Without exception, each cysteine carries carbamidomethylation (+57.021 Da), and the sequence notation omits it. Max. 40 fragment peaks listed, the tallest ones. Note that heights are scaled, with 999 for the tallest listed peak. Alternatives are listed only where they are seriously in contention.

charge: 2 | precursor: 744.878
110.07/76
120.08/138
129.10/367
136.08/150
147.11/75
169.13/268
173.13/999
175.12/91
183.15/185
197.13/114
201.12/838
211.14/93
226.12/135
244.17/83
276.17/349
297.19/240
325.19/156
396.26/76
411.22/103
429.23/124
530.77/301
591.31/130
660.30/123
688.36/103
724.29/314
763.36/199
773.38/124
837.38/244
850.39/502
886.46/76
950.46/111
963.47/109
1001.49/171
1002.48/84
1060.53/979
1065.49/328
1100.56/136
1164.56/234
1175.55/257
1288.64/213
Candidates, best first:
1. TVLDPISGDLSDTR, confident
Modifications: none
Formula: C62H105N17O25
Share of listed intensity explained: 58%
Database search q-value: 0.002
Protein: Splicing factor 3B subunit 3 (A0A7M6URF9)
Residues: 676-689
Precursor neutral mass: 1487.741 Da
Peak labels:
110.07/76 "?"
120.08/138 "?"
129.10/367 "?"
136.08/150 "?"
147.11/75 "?"
169.13/268 "?"
173.13/999 "a2"
175.12/91 "y1"
183.15/185 "internal PI-CO"
197.13/114 "?"
201.12/838 "b2"
211.14/93 "internal PI"
226.12/135 "?"
244.17/83 "?"
276.17/349 "y2"
297.19/240 "?"
325.19/156 "?"
396.26/76 "?"
411.22/103 "b4-H2O"
429.23/124 "b4"
530.77/301 "y10(2+)"
591.31/130 "y5"
660.30/123 "?"
688.36/103 "?"
724.29/314 "?"
763.36/199 "y7"
773.38/124 "?"
837.38/244 "?"
850.39/502 "y8"
886.46/76 "?"
950.46/111 "?"
963.47/109 "y9"
1001.49/171 "?"
1002.48/84 "?"
1060.53/979 "y10"
1065.49/328 "?"
1100.56/136 "?"
1164.56/234 "?"
1175.55/257 "y11"
1288.64/213 "y12"

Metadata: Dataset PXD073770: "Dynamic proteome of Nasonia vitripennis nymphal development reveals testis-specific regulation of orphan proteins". Sampled organism(s): Nasonia vitripennis. The enzyme used for digestion was trypsin. What were the spectra measured on? Q Exactive HF.